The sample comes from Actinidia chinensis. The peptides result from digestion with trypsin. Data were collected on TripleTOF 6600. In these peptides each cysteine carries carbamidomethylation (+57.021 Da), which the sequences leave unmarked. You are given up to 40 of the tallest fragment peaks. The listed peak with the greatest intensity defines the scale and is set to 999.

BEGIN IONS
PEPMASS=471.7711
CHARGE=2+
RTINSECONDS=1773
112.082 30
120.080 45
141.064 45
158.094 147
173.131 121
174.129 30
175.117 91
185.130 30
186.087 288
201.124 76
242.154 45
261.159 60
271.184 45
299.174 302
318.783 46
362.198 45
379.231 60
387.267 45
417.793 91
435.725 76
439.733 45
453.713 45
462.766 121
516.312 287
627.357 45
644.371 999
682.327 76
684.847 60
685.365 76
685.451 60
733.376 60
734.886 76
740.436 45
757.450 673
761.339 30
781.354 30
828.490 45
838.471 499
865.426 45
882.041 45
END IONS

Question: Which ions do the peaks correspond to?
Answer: 175.117 [y1 +R], 387.267 [y3 +VL], 516.312 [y4 +E], 644.371 [y5 +Q], 757.450 [y6 +L], 379.231 [y6++], 828.490 [y7 +A], 186.087 [b2 +NA], 299.174 [b3 +L], 740.436 [y6-NH3], 158.094 [a2], 462.766 [p-H2O++]

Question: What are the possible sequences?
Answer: NALQEVLR
Confidence in the match: 0.99
Runners-up: -

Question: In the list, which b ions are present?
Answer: b2 and b3.